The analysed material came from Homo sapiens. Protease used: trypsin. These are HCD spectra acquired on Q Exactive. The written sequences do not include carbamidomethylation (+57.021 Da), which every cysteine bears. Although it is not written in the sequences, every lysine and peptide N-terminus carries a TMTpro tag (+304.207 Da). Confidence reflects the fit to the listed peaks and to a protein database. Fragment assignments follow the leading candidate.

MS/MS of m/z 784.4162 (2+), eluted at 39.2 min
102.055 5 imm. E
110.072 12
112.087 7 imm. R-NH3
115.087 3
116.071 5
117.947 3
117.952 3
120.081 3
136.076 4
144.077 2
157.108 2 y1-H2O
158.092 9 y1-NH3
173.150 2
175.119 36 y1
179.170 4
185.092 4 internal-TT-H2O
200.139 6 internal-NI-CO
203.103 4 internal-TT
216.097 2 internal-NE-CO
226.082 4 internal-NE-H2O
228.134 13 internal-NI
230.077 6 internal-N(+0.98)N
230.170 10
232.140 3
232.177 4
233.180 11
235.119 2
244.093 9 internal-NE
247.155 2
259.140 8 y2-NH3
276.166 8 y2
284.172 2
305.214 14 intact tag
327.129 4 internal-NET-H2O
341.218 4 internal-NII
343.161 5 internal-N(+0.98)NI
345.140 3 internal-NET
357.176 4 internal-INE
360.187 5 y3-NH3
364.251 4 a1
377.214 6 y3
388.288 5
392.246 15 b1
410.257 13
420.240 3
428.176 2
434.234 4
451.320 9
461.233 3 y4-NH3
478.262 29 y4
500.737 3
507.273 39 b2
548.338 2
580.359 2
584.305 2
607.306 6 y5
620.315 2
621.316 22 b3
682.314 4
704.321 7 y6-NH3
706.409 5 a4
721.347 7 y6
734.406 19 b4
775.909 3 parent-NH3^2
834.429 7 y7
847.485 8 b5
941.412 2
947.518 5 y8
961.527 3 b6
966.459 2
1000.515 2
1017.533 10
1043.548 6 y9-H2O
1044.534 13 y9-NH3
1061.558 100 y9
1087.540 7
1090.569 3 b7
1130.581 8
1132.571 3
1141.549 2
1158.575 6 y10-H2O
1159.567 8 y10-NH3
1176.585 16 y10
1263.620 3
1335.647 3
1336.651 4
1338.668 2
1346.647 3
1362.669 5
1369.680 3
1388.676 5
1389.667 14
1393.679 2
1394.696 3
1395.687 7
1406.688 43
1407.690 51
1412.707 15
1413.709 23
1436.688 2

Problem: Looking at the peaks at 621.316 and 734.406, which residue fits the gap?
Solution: The observed gap, 113.090, agrees with the residue mass of leucine or isoleucine (L/I), 113.084.

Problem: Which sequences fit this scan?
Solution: SN(+0.98)NIINETTTR [99%]

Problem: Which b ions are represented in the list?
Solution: b1, b2, b3, b4, b5, b6 and b7.

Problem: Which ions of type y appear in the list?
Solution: y1, y2, y3, y4, y5, y6, y7, y8, y9 and y10.